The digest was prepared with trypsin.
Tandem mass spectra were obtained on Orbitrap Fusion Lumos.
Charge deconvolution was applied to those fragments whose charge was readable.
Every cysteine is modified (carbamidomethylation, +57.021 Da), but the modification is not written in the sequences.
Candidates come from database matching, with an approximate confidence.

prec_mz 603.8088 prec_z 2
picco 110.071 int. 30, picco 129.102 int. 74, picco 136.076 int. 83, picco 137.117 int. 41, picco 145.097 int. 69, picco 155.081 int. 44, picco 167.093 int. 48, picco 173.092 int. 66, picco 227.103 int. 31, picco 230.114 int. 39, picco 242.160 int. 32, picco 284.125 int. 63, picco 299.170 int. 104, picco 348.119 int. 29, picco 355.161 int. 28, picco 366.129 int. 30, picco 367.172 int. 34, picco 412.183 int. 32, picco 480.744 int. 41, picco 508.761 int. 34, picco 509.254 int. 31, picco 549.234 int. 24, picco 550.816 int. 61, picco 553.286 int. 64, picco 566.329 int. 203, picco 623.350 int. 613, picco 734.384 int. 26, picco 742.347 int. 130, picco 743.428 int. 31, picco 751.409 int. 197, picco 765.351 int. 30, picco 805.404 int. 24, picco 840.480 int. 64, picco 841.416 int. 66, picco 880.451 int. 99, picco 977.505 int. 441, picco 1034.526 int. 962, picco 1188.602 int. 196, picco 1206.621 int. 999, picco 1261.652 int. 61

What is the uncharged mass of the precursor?
1205.603 Da, i.e. (m/z − 1.00728) × 2.

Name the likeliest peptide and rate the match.
1. TAGPEQGPGLGGR(+10.01)	0.99

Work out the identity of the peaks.
1034.526 [y11]; 623.350 [y7]; 977.505 [y10]; 566.329 [y6]; 751.409 [y8]; 299.170 [y3]; 880.451 [y9]; 145.097 [a2]; 173.092 [b2]; 553.286 [y12++]; 284.125 [internal GPE]; 155.081 [b2-H2O]; 480.744 [y10-NH3++]; 230.114 [b3]; 508.761 [y11-H2O++]; 412.183 [internal GPEQ]; 509.254 [y11-NH3++]; 227.103 [internal PE]; 355.161 [internal PEQ]; 734.384 [y8-NH3]

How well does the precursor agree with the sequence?
With a calculated m/z of 603.8087, the error comes to +0.2 ppm.